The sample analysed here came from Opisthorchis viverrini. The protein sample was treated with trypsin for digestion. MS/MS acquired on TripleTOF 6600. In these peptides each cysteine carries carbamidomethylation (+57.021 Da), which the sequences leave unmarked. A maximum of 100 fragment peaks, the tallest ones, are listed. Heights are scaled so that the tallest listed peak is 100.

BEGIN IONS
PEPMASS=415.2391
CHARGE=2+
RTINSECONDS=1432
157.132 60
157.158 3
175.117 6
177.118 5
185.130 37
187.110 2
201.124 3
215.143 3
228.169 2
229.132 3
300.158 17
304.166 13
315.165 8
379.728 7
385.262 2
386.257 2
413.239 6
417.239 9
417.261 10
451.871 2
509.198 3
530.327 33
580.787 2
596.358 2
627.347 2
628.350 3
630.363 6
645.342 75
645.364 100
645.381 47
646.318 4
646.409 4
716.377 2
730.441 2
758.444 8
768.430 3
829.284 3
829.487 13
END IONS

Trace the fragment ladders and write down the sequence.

Charge 2+ and m/z 415.2391 put the neutral mass of the precursor at 828.464 Da.

The y-ion series, read from the C-terminus, with a start of 19.018 (water plus a proton):
y1 175.117: +156.099 = R
y2 304.166: +129.049 = E
y3 417.239: +113.073 = L/I
y4 530.327: +113.088 = L/I
y5 645.364: +115.037 = D
y6 758.444: +113.080 = L/I
From the end of the y ladder to the whole peptide (MH+): 71.03 = A

Here is the b series, read from the N-terminus and starting from a proton (1.007):
b2 185.130: +184.123 = a gap consistent with A + L/I
b3 300.158: +115.028 = D
b4 413.239: +113.081 = L/I
Spacing between the final b ion and MH+ minus water: 398.22 = an unassigned stretch

Assigned peptide AIDLLER, theoretical mass 828.471 Da. The steps do not tell L from I, so the letters chosen there are not shown by the ladders.

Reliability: near certain, 98%
Labelled peaks: 157.132: a2+; 175.117: y1+; 185.130: b2+; 300.158: b3+; 304.166: y2+; 379.728: y6++; 413.239: b4+; 417.239: y3+; 530.327: y4+; 627.347: y5-H2O+; 645.364: y5+; 758.444: y6+; 829.487: parent+